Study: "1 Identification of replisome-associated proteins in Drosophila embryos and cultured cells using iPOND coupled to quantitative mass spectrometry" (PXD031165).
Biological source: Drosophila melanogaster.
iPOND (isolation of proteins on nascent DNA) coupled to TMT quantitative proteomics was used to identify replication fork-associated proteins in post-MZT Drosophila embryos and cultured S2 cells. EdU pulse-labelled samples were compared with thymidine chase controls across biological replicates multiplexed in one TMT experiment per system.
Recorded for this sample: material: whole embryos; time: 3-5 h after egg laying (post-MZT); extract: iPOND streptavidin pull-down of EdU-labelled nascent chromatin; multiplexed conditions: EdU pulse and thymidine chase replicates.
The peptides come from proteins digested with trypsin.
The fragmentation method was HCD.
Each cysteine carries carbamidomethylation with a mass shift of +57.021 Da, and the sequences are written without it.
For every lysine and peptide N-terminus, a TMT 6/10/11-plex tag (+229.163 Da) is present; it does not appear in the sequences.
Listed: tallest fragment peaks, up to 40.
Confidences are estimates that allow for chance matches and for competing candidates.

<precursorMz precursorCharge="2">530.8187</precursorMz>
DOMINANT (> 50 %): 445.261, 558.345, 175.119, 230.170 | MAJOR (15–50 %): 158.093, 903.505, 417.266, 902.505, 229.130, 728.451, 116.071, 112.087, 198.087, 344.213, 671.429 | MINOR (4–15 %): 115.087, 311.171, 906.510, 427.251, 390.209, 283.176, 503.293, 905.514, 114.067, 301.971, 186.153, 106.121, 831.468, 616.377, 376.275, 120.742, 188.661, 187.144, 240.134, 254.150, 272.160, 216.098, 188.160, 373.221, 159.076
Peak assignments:
112.09 → R-17 immonium
158.09 → y1-17
159.08 → int GT
175.12 → y1
198.09 → int GSA-18
216.10 → int GSA
229.13 → y2-17
230.17 → cleaved tag
254.15 → int GTI-18
272.16 → int GTI
344.21 → b2
390.21 → y4
417.27 → a3
427.25 → b3-18
445.26 → b3
503.29 → y5
558.35 → b4
616.38 → y6
671.43 → b5
728.45 → b6
Top hit: GGTIIGSAR
ID confidence: 99%
Modified residues: only the fixed ones | Elemental formula: C42[13C]4H82N13[15N]O14 | Precursor mass error: -1.0 ppm | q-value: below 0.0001 | Precursor neutral mass: 1059.623 Da